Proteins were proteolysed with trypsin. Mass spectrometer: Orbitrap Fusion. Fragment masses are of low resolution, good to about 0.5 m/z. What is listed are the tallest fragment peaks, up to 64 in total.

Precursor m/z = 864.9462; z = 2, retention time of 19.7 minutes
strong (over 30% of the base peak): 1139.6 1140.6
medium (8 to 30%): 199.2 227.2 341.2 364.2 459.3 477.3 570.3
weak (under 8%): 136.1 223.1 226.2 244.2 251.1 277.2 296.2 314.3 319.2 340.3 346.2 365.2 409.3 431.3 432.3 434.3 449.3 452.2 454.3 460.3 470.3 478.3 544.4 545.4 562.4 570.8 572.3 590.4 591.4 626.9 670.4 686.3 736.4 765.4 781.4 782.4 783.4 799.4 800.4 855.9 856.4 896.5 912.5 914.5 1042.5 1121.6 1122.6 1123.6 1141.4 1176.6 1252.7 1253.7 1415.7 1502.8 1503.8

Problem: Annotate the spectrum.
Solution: 199.2 a2; 227.2 b2; 296.2 b3-H2O; 314.3 b3; 341.2 y3; 449.3 a4; 459.3 b4-H2O; 470.3 y4; 477.3 b4; 478.3 b4 iso1; 562.4 a5; 570.3 y10++; 590.4 b5; 591.4 b5 iso1; 626.9 y11++; 782.4 y7-H2O; 914.5 y8; 1121.6 y10-H2O; 1122.6 y10-NH3; 1123.6 y10-NH3 iso1; 1139.6 y10; 1140.6 y10 iso1; 1252.7 y11; 1253.7 y11 iso1; 1415.7 y12; 1502.8 y13; 1503.8 y13 iso1

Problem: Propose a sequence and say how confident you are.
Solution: LISYIPQNNSEEPPK, probability 0.99

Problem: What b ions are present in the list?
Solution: b2, b3, b4 and b5.